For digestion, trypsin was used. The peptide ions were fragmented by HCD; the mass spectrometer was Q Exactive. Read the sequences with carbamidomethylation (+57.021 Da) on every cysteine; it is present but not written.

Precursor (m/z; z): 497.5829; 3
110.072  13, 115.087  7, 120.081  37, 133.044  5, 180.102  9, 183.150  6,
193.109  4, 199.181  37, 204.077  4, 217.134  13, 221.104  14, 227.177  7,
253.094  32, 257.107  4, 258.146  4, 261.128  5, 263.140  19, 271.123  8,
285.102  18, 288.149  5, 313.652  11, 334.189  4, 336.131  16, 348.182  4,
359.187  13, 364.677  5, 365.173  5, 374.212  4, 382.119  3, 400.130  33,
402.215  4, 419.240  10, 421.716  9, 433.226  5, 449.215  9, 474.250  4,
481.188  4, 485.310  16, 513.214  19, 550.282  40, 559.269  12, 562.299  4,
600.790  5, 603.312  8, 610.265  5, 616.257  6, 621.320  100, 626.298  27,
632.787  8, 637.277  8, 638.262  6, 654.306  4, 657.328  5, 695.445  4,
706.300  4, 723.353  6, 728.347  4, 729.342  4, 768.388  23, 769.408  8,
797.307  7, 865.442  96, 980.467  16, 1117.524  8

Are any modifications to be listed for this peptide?
Affirmative: oxidation on M3.

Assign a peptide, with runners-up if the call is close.
- IIM(ox)HDPFAMRPF	99%

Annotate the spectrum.
110.072 [Imm-H]; 120.081 [Imm-F]; 199.181 [a2]; 227.177 [b2]; 253.094 [HD internal]; 257.107 [M(ox)H-CO internal]; 261.128 [IM(ox) internal]; 263.140 [y2]; 285.102 [M(ox)H internal]; 288.149 [MR internal]; 313.652 [b5++]; 359.187 [AMR internal]; 374.212 [b3]; 400.130 [M(ox)HD internal]; 402.215 [y3-NH3]; 419.240 [y3]; 433.226 [y7++]; 513.214 [IM(ox)HD internal]; 550.282 [y4]; 559.269 [y9++]; 562.299 [b5-CH4SO]; 600.790 [y10-CH4SO++]; 603.312 [PFAMR internal]; 621.320 [y5]; 626.298 [b5]; 632.787 [y10++]; 723.353 [b6]; 768.388 [y6]; 865.442 [y7]; 980.467 [y8]; 1117.524 [y9]

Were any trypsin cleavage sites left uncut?
Zero.

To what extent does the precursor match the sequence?
Calculated m/z: 497.5809; error: +3.9 ppm.

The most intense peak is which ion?
Ion: y5. m/z: 621.320. Corresponds to the last 5 residues (AMRPF), charge 1+.

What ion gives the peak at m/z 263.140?
For m/z 263.140, the assignment is y2: the last 2 residues (PF), charge 1+.